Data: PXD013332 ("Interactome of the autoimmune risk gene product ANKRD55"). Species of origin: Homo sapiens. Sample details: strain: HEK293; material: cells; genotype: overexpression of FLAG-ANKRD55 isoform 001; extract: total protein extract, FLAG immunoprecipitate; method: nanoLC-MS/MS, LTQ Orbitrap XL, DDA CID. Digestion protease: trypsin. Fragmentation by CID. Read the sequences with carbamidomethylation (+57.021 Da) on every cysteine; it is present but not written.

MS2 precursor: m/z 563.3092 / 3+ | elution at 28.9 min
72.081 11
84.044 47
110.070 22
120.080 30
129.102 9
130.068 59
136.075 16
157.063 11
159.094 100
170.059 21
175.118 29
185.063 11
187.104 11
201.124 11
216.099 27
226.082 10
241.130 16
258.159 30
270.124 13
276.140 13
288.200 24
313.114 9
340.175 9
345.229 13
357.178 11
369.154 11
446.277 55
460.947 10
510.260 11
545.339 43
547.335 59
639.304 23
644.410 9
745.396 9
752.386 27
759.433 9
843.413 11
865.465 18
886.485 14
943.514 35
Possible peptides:
1. NELM(ox)KLPSDVVTAVR	0.99
Modifications: oxidation on M4
Chemical formula: C72H126N20O24S
Calculated mass: 1686.8975 Da
Precursor mass error: +4.9 ppm
Share of listed intensity explained: 34%
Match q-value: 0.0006
From protein: Ornithine aminotransferase, mitochondrial (OAT, P04181)
Residues: 358-372
Precursor neutral mass: 1686.906 Da
Order taken from the database: N1-L3, M4-L6, P7-S8, A13-V14
Explained peaks:
immonium V 72.08
immonium E-H2O 84.04
y1+ 175.12
a2+ 216.10
b2-H2O+ 226.08
y3+ 345.23
b3+ 357.18
y4+ 446.28
y5+ 545.34
y6+ 644.41
b6+ 745.40
y7+ 759.43
y9+ 943.51